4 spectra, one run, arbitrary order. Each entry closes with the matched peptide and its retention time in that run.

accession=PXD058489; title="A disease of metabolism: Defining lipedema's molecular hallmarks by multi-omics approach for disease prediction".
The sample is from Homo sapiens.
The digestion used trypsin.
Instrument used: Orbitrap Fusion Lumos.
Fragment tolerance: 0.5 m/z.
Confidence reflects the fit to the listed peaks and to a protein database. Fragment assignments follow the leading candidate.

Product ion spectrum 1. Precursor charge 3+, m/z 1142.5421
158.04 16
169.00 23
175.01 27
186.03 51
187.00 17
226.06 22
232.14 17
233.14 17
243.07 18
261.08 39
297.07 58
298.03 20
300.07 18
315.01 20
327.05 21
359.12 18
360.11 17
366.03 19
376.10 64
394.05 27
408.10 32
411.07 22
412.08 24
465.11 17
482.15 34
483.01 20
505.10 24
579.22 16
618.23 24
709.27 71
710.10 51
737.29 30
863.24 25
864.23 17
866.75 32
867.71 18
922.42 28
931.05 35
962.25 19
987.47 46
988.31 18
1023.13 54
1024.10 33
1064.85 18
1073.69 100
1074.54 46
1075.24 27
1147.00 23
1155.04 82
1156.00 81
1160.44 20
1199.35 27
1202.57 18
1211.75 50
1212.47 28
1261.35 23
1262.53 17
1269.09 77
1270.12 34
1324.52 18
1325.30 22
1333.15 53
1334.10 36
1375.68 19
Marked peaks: 1073.69 y20++ | 1155.04 y21++ | 1269.09 y23++ | 709.27 y13++ | 376.10 y4 | 297.07 b3-H2O | 1023.13 y19++ | 1333.15 y24++ | 1211.75 y22++ | 987.47 y18++ | 931.05 y17++ | 482.15 b5-H2O or y9++ | 866.75 y16++ | 175.01 y1 | 863.24 y8 | 412.08 b4-NH3 | 618.23 y6 | 505.10 y5 | 169.00 b2-H2O | 411.07 b4-H2O | 315.01 b3 | 962.25 y9 | 1202.57 y22-H2O++ | 359.12 y4-NH3 | 864.23 y8 M+1 | 232.14 y2 | 158.04 y1-NH3 or b3++
Proposed sequence: EGQNANM[+15.9949]ENLYTALQSIDRGEIVNMLEGSGR
Reliability: confident
Competing matches: none close
Elution time: 144.2 minutes

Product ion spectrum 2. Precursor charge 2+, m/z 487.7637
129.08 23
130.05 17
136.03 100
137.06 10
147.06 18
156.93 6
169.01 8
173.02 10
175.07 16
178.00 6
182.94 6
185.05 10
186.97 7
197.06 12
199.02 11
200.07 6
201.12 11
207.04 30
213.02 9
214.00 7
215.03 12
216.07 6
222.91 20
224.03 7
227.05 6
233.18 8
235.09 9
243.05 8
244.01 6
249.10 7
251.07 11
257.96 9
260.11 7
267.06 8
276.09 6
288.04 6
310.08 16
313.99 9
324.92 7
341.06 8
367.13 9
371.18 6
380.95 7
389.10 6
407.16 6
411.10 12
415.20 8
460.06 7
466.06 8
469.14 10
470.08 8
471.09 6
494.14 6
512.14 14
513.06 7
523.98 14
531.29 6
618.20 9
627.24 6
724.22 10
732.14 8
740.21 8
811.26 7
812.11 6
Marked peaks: 129.08 y1-H2O | 222.91 a2 | 147.06 y1 | 310.08 y2 or a3 | 523.98 y4 | 411.10 y3 | 251.07 b2 | 724.22 y6 | 233.18 b2-H2O
Proposed sequence: YSSLLTYK
Reliability: confident
Competing matches: none close
Elution time: 76.2 minutes

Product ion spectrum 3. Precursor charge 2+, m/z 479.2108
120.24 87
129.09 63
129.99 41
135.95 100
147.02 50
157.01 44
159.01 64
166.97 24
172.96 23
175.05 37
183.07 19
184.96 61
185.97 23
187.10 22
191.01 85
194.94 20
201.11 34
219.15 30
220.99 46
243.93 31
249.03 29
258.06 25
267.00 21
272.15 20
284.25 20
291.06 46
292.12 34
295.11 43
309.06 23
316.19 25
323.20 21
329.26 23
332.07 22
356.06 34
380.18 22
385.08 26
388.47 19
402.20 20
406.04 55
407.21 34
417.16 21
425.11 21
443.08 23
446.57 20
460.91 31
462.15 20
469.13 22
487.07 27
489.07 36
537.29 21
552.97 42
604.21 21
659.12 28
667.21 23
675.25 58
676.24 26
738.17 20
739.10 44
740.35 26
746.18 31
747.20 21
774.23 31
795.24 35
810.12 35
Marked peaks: 191.01 a2 | 159.01 imm. W | 406.04 y4 | 147.02 y1 | 291.06 y3 | 739.10 y6 | 552.97 y5 | 810.12 y7 | 219.15 b2 | 667.21 b5
Proposed sequence: FAWM[+15.9949]DGSK
Reliability: confident
Competing matches: none close
Elution time: 67.0 minutes

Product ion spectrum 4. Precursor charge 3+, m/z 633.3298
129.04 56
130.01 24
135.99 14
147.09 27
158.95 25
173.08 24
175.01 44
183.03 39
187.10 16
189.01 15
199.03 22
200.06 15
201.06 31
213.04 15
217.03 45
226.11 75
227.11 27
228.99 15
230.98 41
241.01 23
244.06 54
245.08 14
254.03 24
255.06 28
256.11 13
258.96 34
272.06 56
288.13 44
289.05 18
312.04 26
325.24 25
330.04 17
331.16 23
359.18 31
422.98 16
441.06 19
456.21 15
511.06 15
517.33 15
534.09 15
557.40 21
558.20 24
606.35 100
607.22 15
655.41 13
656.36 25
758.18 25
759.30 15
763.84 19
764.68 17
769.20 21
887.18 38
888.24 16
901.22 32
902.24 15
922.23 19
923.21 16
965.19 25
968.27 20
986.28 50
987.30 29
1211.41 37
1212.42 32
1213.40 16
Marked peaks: 606.35 y11++ or b11++ | 226.11 y2-H2O | 129.04 y1-H2O | 244.06 y2 | 986.28 y9 | 230.98 a2 | 887.18 y8 | 1211.41 y11 or b11 | 258.96 b2 | 987.30 y9 M+1 | 147.09 y1 | 758.18 y7 | 558.20 y5 | 331.16 y3 | 763.84 y14++ | 441.06 b4-H2O | 888.24 y8 M+1 | 759.30 y7 M+1
Proposed sequence: EELSEVPKVEAENISPK
Reliability: confident
Competing matches: none close
Elution time: 82.1 minutes